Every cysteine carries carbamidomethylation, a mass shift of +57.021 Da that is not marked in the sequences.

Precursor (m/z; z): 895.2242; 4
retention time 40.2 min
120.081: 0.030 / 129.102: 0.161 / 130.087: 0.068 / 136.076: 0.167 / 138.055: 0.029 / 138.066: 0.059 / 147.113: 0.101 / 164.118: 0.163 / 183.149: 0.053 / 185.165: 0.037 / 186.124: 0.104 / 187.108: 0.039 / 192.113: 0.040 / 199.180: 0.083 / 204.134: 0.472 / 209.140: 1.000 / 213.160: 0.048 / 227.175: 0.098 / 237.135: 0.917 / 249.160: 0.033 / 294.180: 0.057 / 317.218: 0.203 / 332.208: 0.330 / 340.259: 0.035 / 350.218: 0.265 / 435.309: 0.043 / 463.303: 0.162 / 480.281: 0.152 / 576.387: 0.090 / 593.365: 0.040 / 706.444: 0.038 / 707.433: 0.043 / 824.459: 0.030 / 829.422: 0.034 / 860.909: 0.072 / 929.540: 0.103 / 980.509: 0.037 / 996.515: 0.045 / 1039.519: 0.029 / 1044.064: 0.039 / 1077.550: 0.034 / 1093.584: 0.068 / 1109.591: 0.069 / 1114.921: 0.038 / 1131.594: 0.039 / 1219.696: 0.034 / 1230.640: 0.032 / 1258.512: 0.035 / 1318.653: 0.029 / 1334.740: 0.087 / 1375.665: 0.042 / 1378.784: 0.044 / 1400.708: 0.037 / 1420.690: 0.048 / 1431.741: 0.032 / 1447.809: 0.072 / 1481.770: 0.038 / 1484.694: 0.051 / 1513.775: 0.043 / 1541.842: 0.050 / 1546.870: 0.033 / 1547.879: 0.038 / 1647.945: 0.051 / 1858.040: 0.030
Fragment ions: 129.10 [y1-H2O] | 130.09 [y1-NH3] | 136.08 [imm Y] | 147.11 [y1] | 185.17 [VI-CO internal] | 186.12 [y2-H2O] | 187.11 [y2-NH3] | 199.18 [II-CO internal] | 204.13 [y2] | 209.14 [a2] | 213.16 [VI internal] | 227.18 [II internal] | 237.14 [b2] | 317.22 [y3] | 332.21 [b3-H2O] | 340.26 [IIL internal] | 350.22 [b3] | 435.31 [a4] | 463.30 [b4] | 480.28 [y4] | 576.39 [b5] | 593.37 [y5] | 706.44 [y6] | 824.46 [b7] | 860.91 [b16(2+)] | 929.54 [y16(2+)] | 996.52 [b9] | 1044.06 [y19(2+)] | 1109.59 [b10] | 1219.70 [y10] | 1334.74 [y11] | 1447.81 [y12] | 1546.87 [y13] | 1547.88 [y13 13C] | 1647.95 [y14] | 1858.04 [y16]
Hits:
#1 HVIILM(ox)TDGLHNMGGDPITVIDEIRDLLYIGK (prob. 0.65)
#2 HVIILMTDGLHNM(ox)GGDPITVIDEIRDLLYIGK (prob. 0.30)
The site of the modification is ambiguous.
Precursor neutral mass: 3576.868 Da

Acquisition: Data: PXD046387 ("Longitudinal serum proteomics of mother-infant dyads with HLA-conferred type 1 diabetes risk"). The material is from Homo sapiens. Conditions of this sample: material: serum; clinical group: HLA-conferred type 1 diabetes risk. Proteins were digested with trypsin. The fragmentation method was HCD, and the measurements were made on Q Exactive HF.